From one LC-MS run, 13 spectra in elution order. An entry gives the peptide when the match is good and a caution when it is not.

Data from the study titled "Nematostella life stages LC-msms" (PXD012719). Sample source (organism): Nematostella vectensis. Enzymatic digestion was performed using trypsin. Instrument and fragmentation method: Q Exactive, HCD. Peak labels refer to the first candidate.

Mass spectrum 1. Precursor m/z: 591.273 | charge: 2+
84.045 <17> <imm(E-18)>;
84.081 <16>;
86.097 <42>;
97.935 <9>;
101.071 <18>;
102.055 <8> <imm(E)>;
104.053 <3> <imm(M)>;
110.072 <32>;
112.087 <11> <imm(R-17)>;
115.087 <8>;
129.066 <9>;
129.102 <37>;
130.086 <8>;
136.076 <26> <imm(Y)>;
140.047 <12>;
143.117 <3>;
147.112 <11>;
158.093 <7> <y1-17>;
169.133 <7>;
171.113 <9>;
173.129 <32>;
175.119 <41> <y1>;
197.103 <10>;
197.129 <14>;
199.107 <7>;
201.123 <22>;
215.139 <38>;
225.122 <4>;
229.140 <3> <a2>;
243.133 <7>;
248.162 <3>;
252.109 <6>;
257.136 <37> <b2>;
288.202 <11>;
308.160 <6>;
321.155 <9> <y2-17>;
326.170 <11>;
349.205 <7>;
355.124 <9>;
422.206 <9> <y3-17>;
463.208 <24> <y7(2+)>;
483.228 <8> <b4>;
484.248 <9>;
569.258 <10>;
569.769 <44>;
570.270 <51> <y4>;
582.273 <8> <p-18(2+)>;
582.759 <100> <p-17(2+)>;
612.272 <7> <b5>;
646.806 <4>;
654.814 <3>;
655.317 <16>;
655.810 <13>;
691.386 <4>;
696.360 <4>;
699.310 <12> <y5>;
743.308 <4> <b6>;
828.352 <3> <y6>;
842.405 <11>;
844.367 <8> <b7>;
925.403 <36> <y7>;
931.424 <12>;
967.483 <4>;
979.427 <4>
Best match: [+43.0058]-GRPEEMTYR, 75%

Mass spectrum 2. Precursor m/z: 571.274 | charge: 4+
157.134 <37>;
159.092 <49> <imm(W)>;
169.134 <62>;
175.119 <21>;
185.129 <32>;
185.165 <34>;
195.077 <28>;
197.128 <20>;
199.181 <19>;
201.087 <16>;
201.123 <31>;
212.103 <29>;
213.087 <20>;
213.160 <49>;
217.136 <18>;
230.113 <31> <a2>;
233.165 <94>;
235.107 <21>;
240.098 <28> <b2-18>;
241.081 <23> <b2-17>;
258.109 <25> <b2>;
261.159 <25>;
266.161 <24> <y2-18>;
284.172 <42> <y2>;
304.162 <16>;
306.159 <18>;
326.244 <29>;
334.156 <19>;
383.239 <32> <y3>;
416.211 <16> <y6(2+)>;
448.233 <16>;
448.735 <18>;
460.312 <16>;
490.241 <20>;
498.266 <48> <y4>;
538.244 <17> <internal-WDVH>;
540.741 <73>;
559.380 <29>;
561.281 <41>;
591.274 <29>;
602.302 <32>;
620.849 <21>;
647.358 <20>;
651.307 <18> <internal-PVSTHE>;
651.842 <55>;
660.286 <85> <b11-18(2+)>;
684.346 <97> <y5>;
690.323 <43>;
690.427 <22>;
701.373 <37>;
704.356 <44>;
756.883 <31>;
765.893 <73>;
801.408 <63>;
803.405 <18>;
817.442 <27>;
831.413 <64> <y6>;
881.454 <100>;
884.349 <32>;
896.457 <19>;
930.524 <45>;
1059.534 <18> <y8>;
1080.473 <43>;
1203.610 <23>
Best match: QEPVSTHEWQDLFWDVHK picked at isotope +1, 90%

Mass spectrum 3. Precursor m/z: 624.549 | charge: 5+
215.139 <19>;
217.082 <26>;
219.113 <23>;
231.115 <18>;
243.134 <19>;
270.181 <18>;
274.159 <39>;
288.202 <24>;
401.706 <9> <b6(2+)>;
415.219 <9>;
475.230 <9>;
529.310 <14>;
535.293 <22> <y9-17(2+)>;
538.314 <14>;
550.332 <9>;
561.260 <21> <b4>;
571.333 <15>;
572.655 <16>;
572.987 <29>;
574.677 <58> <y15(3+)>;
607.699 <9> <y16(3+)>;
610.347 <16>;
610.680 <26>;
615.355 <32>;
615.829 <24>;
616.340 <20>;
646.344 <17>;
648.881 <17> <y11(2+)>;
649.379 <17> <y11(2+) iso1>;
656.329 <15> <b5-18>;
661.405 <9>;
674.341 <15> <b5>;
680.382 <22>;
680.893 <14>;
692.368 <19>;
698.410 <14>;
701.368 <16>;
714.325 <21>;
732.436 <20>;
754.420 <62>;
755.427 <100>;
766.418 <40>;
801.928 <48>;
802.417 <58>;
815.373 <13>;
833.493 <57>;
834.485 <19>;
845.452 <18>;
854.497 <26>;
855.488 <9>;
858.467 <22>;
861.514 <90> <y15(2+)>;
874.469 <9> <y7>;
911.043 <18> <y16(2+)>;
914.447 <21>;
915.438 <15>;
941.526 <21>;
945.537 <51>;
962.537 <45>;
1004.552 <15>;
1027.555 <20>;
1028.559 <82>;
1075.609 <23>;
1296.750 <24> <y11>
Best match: RPFC[+57.0215]LQYTVMVPSLKPLVLHIHNTPR picked at isotope +2, 85%

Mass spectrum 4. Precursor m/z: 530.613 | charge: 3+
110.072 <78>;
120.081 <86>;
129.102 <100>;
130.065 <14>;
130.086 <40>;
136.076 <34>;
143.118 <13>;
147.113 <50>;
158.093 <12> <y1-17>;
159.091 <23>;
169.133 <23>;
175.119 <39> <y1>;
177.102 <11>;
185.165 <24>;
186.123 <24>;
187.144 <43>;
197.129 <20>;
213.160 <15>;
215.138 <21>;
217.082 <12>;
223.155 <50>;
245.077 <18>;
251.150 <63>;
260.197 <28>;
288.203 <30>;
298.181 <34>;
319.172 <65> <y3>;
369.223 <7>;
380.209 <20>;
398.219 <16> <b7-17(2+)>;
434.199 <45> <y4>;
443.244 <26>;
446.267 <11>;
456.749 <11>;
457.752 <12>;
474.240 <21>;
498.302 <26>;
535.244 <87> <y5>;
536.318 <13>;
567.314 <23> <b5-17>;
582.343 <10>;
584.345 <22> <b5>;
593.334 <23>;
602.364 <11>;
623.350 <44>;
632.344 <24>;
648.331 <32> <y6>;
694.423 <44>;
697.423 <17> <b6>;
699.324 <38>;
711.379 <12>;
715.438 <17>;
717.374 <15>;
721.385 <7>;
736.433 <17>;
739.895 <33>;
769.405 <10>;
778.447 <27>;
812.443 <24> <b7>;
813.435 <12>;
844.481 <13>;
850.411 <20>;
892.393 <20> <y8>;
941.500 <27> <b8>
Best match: KLDNLLDELTDSGR picked at isotope +1, 99%

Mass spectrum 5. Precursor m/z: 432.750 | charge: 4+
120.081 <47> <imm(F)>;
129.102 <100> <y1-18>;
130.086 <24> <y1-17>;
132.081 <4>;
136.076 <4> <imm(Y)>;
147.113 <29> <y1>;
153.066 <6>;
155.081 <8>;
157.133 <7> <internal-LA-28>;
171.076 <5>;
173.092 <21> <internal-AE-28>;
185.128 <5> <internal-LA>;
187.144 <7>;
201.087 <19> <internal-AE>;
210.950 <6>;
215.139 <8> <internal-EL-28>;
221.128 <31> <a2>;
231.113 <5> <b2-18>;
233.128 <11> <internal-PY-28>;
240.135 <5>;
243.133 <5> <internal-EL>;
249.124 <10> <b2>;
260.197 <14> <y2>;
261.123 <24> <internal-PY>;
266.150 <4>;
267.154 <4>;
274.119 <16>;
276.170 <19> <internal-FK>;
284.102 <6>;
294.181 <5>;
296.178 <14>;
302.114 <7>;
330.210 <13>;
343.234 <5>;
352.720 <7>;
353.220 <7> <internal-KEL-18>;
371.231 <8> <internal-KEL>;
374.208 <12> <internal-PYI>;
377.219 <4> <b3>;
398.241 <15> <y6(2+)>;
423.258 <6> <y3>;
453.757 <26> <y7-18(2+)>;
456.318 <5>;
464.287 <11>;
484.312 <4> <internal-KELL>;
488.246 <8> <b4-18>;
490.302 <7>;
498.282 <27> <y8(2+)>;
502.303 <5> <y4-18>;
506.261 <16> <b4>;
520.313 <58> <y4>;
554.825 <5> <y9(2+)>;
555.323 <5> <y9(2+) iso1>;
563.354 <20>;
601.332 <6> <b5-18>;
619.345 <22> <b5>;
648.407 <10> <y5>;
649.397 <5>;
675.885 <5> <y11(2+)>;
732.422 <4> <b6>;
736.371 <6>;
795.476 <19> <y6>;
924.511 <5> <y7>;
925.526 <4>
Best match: TFKELLAEFKPYIK picked at isotope +1, 99%

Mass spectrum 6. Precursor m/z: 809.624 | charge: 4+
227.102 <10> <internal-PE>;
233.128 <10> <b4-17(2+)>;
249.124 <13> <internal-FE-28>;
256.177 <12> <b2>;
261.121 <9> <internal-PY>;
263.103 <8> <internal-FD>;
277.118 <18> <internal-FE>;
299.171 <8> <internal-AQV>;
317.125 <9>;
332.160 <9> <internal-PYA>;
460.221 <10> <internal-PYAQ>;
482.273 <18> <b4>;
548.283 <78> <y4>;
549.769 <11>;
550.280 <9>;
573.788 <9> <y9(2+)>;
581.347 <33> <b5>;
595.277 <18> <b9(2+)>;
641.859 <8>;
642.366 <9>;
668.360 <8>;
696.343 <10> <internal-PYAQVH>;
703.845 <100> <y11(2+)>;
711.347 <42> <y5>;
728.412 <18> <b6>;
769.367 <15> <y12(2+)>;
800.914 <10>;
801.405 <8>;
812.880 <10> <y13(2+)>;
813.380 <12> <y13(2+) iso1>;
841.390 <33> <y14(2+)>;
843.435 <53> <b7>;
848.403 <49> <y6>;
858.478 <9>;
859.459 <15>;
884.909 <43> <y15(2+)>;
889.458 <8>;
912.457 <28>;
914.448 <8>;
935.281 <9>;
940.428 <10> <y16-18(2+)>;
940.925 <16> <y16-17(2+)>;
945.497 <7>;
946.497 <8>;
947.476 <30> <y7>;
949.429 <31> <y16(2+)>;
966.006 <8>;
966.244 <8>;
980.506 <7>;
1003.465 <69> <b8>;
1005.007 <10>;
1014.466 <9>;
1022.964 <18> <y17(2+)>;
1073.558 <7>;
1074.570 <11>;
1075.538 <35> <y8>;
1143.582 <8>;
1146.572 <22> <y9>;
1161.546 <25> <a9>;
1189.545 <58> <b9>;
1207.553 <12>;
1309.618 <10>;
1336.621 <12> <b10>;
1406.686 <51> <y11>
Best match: RVPEVFDC[+57.0215]WFESGSMPYAQVHYPFER picked at isotope +2, 99%

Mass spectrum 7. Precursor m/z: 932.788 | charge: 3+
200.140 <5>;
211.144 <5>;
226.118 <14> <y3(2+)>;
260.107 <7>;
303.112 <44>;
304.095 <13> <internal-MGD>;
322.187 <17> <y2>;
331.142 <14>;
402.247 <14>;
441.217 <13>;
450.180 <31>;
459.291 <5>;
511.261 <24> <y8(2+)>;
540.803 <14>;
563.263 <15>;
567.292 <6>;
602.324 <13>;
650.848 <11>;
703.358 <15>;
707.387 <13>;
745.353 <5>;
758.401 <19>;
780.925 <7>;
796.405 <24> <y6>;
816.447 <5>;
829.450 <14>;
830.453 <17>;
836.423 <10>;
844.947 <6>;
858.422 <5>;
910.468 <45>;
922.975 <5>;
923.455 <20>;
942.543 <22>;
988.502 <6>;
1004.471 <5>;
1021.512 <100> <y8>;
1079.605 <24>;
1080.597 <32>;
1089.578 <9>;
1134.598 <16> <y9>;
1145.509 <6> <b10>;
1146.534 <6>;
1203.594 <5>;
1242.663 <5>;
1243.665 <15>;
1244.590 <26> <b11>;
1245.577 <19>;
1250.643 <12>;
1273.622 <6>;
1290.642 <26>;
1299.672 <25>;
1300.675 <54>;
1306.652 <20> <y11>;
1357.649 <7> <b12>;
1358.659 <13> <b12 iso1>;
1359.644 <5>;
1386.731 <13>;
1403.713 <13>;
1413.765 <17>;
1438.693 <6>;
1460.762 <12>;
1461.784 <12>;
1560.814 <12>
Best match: GIDDVTWDKDVIMGDLPQTMIEFR picked at isotope +2, 90%

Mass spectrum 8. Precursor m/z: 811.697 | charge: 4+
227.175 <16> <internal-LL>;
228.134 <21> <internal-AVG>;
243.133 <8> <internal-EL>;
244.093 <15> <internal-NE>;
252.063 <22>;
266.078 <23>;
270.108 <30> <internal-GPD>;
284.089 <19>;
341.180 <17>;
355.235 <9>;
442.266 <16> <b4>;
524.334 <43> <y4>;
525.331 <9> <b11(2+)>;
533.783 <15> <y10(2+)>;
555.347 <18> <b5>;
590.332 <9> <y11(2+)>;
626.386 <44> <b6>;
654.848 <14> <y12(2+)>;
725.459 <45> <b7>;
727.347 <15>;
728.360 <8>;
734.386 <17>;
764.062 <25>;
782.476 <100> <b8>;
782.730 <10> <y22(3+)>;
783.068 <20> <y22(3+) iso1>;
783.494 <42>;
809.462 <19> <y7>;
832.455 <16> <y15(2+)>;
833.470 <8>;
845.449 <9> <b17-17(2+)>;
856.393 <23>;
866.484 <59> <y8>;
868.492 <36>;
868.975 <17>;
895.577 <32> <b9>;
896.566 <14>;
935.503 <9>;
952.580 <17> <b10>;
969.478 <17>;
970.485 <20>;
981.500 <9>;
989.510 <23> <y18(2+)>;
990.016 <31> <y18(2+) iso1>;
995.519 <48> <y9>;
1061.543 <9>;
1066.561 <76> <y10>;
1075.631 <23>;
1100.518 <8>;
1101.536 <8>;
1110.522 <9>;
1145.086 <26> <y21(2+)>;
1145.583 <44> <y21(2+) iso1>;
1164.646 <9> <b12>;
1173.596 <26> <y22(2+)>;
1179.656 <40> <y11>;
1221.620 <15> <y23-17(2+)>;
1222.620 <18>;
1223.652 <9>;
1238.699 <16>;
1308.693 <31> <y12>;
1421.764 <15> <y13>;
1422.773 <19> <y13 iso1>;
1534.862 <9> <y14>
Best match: KVDVIAVGIGPDVNEAELLEIAEGGLDHVIR picked at isotope +3, 98%

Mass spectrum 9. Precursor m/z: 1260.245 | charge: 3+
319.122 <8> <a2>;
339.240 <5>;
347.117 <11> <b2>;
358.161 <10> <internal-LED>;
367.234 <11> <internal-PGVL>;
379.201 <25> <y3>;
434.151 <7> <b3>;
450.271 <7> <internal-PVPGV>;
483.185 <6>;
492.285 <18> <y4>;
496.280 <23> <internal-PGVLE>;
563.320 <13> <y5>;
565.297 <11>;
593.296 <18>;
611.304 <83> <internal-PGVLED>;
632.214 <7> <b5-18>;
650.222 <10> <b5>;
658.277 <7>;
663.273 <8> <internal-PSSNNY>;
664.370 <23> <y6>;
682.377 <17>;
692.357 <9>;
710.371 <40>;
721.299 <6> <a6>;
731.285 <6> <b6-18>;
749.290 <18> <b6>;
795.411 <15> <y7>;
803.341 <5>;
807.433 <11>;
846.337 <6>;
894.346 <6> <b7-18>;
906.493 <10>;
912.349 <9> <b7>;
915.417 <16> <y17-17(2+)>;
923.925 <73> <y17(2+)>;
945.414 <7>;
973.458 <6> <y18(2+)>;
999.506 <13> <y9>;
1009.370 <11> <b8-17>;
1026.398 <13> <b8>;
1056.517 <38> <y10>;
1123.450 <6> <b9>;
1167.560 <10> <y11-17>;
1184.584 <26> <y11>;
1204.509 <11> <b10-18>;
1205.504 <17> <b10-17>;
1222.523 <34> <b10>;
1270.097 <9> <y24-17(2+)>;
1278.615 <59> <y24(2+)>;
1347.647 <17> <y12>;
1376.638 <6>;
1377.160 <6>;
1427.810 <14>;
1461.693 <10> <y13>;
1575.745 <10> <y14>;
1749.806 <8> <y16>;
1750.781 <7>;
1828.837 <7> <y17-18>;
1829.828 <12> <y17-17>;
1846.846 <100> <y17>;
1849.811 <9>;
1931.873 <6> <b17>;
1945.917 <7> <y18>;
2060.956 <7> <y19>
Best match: C[+57.0215]WSSEVYNPVPGVLEDVPSSNNYQGGFMTALMTK picked at isotope +1, 99%

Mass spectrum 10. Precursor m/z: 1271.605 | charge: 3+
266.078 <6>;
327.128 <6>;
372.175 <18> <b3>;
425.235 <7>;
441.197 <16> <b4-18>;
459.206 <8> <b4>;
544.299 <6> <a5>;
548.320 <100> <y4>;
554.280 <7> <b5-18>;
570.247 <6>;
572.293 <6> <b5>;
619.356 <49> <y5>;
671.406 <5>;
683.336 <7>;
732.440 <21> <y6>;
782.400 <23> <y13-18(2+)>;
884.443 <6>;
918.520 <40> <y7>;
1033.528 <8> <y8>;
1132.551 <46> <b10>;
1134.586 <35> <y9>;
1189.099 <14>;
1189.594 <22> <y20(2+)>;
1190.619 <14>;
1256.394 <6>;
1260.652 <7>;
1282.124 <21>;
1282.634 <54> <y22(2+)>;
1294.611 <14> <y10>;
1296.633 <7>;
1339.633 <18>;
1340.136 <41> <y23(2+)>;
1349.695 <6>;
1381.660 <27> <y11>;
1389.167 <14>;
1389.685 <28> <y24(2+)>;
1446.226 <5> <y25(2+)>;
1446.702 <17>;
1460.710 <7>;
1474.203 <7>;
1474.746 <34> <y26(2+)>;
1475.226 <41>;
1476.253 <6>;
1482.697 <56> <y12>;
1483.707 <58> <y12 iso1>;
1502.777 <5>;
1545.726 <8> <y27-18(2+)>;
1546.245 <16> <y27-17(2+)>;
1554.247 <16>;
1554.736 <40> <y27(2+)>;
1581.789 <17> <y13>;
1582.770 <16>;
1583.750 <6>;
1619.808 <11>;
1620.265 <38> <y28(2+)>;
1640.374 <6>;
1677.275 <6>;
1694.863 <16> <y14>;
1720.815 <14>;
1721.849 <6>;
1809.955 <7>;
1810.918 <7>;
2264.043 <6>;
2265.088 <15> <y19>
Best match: LEESLMC[+57.0215]GLVDGELPN[+0.9840]DKDLVTSC[+57.0215]TDWLAPYLR picked at isotope +2, 90%

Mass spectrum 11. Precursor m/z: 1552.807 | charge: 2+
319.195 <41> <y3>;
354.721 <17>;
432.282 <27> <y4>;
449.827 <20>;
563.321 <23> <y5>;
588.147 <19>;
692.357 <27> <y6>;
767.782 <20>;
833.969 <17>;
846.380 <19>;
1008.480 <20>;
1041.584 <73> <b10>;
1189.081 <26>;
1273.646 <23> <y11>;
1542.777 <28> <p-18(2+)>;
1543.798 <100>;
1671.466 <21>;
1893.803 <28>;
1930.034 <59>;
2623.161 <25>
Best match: SALWGGSLLRPEATGYGLVYFTAEMLATK picked at isotope +2, 60%

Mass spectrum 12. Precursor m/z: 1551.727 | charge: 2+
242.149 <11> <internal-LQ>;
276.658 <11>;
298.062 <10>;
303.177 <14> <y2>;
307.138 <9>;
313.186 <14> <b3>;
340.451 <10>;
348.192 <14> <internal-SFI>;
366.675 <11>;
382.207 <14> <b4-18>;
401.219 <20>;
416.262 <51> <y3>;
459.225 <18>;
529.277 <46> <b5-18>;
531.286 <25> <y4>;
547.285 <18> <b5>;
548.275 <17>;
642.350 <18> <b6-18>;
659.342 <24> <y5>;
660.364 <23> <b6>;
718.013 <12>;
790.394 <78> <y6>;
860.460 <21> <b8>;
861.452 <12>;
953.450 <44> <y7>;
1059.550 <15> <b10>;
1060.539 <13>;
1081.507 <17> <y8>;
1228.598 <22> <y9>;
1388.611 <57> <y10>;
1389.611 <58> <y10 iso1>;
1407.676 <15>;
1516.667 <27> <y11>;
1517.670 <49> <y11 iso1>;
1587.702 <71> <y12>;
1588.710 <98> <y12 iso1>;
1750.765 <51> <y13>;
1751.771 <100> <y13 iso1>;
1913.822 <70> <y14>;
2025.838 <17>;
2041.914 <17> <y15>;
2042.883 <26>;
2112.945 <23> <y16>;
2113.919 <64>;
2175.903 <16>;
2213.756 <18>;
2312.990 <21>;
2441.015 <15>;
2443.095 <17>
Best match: ALQSFIEAQAQYYAQC[+57.0215]FQYMQDLQR picked at isotope +2, 70%; ALQSFIEAQAQ[+0.9840]YYAQC[+57.0215]FQYMQDLQR picked at isotope +1, 30%

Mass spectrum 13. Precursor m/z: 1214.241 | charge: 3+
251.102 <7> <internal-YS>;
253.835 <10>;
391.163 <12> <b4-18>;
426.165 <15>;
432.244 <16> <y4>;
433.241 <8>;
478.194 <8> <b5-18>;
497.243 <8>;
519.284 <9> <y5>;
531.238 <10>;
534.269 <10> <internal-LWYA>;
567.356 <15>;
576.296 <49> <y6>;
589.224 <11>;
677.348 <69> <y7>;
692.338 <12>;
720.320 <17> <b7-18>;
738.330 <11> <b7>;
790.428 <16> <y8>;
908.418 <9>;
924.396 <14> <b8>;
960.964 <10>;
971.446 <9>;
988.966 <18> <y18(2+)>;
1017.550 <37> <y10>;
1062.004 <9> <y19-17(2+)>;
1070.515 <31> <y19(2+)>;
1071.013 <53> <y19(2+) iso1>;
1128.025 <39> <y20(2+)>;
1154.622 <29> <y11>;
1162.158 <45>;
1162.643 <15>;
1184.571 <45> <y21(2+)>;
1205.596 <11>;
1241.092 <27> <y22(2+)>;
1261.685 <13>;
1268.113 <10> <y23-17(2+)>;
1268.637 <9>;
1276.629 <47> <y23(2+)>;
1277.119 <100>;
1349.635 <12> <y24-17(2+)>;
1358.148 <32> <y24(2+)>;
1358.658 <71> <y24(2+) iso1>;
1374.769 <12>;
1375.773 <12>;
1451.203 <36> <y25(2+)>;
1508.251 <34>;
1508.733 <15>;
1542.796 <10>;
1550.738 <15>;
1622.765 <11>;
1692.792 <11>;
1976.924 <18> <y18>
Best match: GYSTSELWYAILDYGTNYC[+57.0215]NLHNLITGSGLDK picked at isotope +2, 90%